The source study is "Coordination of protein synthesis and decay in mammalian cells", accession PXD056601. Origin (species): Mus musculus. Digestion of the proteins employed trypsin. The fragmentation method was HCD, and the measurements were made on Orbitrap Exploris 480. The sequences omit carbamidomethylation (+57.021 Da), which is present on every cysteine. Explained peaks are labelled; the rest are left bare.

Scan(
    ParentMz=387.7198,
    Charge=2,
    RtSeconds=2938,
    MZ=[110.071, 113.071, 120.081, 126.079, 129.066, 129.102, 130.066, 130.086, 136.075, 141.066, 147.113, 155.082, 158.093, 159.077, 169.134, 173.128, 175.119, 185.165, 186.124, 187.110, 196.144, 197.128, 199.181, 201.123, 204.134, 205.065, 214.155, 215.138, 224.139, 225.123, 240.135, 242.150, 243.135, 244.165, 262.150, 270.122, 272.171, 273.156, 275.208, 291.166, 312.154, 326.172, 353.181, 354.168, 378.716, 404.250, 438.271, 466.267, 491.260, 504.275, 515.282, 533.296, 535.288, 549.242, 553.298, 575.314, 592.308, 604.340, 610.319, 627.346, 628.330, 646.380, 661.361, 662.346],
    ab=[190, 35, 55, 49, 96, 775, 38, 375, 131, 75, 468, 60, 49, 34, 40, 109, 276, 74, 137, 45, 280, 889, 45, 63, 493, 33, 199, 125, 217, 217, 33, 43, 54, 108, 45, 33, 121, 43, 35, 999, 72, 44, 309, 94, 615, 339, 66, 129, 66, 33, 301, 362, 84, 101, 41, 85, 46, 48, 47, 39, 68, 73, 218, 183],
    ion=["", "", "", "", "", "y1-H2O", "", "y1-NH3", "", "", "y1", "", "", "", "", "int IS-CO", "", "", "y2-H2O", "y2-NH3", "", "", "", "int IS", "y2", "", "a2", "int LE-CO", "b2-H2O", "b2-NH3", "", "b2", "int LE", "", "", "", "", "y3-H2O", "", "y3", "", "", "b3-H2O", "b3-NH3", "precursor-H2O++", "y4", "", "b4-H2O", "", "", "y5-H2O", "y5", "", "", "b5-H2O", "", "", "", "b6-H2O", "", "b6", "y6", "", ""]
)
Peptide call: QLEISGK
Match confidence: confident, 99%
Chemical formula: C33H59N9O12
Calculated mass: 773.4283 Da
Mass error: -4.2 ppm
Observed mass: 773.425 Da